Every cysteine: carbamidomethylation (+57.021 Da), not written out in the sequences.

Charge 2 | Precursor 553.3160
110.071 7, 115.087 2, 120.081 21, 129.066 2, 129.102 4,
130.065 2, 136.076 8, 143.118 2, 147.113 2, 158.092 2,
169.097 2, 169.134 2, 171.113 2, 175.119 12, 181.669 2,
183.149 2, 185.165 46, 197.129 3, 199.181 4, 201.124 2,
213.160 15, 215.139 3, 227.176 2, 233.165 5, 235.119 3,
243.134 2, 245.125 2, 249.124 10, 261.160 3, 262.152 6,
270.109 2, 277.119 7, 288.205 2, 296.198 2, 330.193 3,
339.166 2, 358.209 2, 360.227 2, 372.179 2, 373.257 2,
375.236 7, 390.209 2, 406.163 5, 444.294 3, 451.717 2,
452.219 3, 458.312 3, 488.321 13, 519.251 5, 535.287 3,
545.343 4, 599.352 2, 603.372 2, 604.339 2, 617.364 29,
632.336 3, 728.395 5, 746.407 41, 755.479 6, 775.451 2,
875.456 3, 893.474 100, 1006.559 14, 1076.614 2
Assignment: VLFEELLSR
Reliability: confident
Other candidates: none
Calculated mass: 1104.6179 Da
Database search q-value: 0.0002
Source protein: Putative cytochrome P450 126 (cyp126, P9WPN9)
Organism: Mycobacterium tuberculosis
Neutral mass: 1104.617 Da
Residues the ladder does not order: none
Peak annotations: 120.081 Imm-F; 158.092 y1-NH3; 175.119 y1; 185.165 a2; 199.181 internal LL-CO; 201.124 internal LS; 213.160 b2; 215.139 internal EL-CO; 227.176 internal LL; 233.165 internal LF-CO; 243.134 internal EL; 245.125 y2-NH3; 249.124 internal FE-CO; 261.160 internal LF; 262.152 y2; 277.119 internal FE; 358.209 y3-NH3; 360.227 b3; 372.179 internal EEL; 375.236 y3; 406.163 internal FEE; 488.321 y4; 599.352 y5-H2O; 617.364 y5; 728.395 y6-H2O; 746.407 y6; 893.474 y7; 1006.559 y8

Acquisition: The sample is from Mycobacterium tuberculosis H37Rv. Digest: trypsin. MS instrument: Orbitrap Eclipse.